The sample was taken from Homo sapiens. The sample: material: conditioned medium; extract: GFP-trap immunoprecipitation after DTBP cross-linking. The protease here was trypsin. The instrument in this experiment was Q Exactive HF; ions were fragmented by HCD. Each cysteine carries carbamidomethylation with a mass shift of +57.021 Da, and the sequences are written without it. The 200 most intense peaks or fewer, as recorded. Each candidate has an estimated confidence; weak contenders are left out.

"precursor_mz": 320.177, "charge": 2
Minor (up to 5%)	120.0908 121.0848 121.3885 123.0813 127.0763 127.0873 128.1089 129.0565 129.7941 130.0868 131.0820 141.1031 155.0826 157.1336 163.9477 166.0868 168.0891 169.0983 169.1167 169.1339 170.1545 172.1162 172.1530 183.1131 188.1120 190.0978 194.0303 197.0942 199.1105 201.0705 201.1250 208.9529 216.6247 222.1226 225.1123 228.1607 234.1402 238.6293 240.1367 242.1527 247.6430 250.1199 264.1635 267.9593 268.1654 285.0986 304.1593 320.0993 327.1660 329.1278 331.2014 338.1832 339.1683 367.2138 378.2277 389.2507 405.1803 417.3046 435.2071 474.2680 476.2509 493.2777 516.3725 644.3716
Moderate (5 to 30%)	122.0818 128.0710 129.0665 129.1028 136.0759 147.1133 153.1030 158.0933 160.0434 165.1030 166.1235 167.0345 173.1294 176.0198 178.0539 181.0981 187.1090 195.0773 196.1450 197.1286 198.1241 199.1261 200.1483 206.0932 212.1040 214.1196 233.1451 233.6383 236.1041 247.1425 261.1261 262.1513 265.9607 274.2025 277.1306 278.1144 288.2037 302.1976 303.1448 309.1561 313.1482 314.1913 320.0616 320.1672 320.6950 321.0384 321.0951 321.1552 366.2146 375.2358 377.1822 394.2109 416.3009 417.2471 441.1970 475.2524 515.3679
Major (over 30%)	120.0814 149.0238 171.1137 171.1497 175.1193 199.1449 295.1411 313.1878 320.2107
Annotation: [(327.1660, "y3 +PNP"), (171.1137, "b2 +LG"), (242.1527, "b3 +A"), (313.1878, "b4 +A"), (212.1040, "y2-H2O"), (309.1561, "y3-H2O"), (153.1030, "b2-H2O"), (172.1162, "b2 13C"), (314.1913, "b4 13C")]
Likeliest peptide: LGAAPNP - 40%; else anything else - 60%
Observed mass: 638.339 Da